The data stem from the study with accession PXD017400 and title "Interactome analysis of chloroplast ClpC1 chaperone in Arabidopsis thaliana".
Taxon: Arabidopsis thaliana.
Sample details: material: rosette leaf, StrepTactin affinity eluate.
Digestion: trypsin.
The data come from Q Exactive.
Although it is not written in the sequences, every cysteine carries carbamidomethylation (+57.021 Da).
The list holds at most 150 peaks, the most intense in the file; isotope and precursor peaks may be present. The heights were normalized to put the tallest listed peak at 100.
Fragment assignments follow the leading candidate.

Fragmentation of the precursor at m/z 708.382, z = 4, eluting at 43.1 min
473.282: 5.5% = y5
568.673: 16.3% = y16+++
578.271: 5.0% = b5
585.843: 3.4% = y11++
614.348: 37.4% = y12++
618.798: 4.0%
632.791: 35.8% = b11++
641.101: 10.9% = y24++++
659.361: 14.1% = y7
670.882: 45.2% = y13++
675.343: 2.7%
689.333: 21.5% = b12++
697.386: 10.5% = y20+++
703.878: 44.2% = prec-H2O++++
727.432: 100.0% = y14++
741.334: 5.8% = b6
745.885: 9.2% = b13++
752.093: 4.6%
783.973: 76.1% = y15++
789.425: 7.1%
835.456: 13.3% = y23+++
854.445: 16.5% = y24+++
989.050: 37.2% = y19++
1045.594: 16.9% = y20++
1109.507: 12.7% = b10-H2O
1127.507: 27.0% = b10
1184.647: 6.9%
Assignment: (fo)-QLGHNYIGSEHLLLGLLREGEGVAAR (prob. 40%)
Precursor neutral mass: 2829.499 Da